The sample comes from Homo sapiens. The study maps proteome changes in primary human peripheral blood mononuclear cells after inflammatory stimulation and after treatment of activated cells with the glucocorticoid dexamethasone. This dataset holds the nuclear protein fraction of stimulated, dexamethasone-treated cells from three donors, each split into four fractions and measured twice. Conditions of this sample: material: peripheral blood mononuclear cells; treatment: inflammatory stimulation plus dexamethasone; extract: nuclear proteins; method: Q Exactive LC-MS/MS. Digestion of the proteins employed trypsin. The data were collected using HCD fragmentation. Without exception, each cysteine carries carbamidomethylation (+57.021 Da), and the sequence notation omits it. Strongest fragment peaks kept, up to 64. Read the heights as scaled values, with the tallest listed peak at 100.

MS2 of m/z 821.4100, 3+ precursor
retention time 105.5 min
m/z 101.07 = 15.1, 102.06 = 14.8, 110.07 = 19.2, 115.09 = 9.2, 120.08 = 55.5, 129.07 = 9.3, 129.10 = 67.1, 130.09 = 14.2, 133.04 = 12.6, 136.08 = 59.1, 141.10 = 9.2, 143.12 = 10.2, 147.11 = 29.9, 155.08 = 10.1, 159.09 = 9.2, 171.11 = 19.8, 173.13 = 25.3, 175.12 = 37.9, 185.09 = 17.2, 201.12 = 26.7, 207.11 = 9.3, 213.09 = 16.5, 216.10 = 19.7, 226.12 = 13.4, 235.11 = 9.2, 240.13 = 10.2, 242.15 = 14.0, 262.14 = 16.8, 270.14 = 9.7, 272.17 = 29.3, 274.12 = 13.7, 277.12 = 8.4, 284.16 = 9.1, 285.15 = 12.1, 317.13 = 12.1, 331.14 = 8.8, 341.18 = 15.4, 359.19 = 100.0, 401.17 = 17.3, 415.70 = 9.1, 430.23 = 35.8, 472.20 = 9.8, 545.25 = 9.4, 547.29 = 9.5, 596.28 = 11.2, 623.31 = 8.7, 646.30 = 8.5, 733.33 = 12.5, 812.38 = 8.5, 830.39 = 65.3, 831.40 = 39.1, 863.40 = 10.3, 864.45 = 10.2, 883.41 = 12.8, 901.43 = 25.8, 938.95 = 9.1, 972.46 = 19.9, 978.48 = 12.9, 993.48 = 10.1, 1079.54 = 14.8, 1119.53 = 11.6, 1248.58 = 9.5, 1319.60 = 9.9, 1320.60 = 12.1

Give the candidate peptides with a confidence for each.
LGNTTVICGVKAEFAAPSTDAPDK
Confidence: 99%

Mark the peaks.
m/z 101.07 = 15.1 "n/a", 102.06 = 14.8 "immonium E", 110.07 = 19.2 "n/a", 115.09 = 9.2 "n/a", 120.08 = 55.5 "immonium F", 129.07 = 9.3 "n/a", 129.10 = 67.1 "y1-H2O", 130.09 = 14.2 "y1-NH3", 133.04 = 12.6 "immonium C(cam)", 136.08 = 59.1 "n/a", 141.10 = 9.2 "n/a", 143.12 = 10.2 "a2", 147.11 = 29.9 "y1", 155.08 = 10.1 "n/a", 159.09 = 9.2 "n/a", 171.11 = 19.8 "b2", 173.13 = 25.3 "int. TV-CO", 175.12 = 37.9 "n/a", 185.09 = 17.2 "int. PS", 201.12 = 26.7 "int. TV", 207.11 = 9.3 "n/a", 213.09 = 16.5 "int. PD", 216.10 = 19.7 "int. NT", 226.12 = 13.4 "n/a", 235.11 = 9.2 "n/a", 240.13 = 10.2 "int. AAP", 242.15 = 14.0 "n/a", 262.14 = 16.8 "y2", 270.14 = 9.7 "n/a", 272.17 = 29.3 "n/a", 274.12 = 13.7 "int. IC", 277.12 = 8.4 "int. EF", 284.16 = 9.1 "n/a", 285.15 = 12.1 "b3", 317.13 = 12.1 "int. CGV", 331.14 = 8.8 "int. ICG", 341.18 = 15.4 "y3-H2O", 359.19 = 100.0 "y3", 401.17 = 17.3 "int. PSTD", 415.70 = 9.1 "y8++", 430.23 = 35.8 "y4", 472.20 = 9.8 "int. PSTDA", 545.25 = 9.4 "y5", 547.29 = 9.5 "n/a", 596.28 = 11.2 "n/a", 623.31 = 8.7 "n/a", 646.30 = 8.5 "y6", 733.33 = 12.5 "y7", 812.38 = 8.5 "y8-H2O", 830.39 = 65.3 "y8", 831.40 = 39.1 "n/a", 863.40 = 10.3 "n/a", 864.45 = 10.2 "n/a", 883.41 = 12.8 "y9-H2O", 901.43 = 25.8 "y9", 938.95 = 9.1 "y18++", 972.46 = 19.9 "y10", 978.48 = 12.9 "n/a", 993.48 = 10.1 "n/a", 1079.54 = 14.8 "n/a", 1119.53 = 11.6 "y11", 1248.58 = 9.5 "y12", 1319.60 = 9.9 "y13", 1320.60 = 12.1 "y13 M+1"

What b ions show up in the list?
b2 and b3.